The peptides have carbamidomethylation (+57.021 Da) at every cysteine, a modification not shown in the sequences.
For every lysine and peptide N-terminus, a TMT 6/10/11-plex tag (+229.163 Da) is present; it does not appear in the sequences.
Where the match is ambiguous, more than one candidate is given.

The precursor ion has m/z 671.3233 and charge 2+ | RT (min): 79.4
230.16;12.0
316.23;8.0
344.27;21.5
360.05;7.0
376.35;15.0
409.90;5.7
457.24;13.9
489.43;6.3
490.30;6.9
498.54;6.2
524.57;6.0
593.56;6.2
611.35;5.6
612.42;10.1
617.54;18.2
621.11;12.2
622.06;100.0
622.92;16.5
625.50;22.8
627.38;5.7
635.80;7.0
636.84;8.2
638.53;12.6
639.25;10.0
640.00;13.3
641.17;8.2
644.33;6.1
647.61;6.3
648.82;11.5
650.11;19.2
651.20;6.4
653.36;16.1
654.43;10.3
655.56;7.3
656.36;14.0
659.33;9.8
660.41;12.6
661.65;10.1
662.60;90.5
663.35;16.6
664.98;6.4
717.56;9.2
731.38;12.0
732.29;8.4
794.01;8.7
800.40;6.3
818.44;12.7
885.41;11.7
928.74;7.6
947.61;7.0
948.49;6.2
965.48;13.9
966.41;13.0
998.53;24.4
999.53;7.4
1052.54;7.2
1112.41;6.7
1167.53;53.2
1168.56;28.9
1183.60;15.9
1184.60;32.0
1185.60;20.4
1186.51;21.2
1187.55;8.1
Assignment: NLCNSFSDR
Match probability: 0.99
Modifications: only the fixed ones; Chemical formula: C52[13C]4H89N16[15N]O19S; Theoretical neutral mass: 1340.6346 Da; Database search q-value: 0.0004; Species: Homo sapiens; Neutral mass: 1340.632 Da; Stretches of unproven order: C3-N4
Marked peaks:
611.35	y(5)
885.41	y(7)
998.53	y(8)
344.27	b(1)
457.24	b(2)
731.38	b(4)
818.44	b(5)
965.48	b(6)
1052.54	b(7)
1167.53	b(8)
800.40	b(5)-H2O
947.61	b(6)-H2O
316.23	a(1)
662.60	precursor-H2O++
999.53	y(8) iso1
1168.56	b(8) iso1

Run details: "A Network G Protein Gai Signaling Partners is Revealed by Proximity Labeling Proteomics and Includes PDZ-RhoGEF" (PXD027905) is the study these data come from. The sample is from Homo sapiens. The proteins were cleaved with trypsin. Spectra were acquired by CID fragmentation; the instrument was Orbitrap Fusion. The fragment scans are low resolution (about ±0.5 m/z).